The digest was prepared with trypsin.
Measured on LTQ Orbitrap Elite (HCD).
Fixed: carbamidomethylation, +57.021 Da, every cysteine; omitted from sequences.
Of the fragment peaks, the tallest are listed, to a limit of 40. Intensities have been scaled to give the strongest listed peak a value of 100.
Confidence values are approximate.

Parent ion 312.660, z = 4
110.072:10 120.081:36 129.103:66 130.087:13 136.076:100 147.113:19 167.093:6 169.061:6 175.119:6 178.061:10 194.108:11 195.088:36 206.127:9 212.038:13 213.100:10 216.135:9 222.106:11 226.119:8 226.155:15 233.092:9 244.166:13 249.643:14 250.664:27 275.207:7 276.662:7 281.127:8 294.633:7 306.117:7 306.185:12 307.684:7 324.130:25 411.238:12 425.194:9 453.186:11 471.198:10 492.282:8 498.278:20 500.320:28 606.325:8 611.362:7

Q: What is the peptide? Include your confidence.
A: GHEFYNPQKK (very strong)

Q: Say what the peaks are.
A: {"110.072": "H immonium", "120.081": "F immonium", "129.103": "y1-H2O", "130.087": "y1-NH3", "136.076": "Y immonium", "147.113": "y1", "167.093": "a2", "195.088": "b2", "226.119": "int(PQ)", "250.664": "y4^2+", "275.207": "y2", "306.117": "b3-H2O", "307.684": "y5^2+", "324.130": "b3", "453.186": "b4-H2O", "471.198": "b4", "500.320": "y4"}

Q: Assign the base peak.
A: That peak, m/z 136.076, is Y immonium: the immonium ion of tyrosine.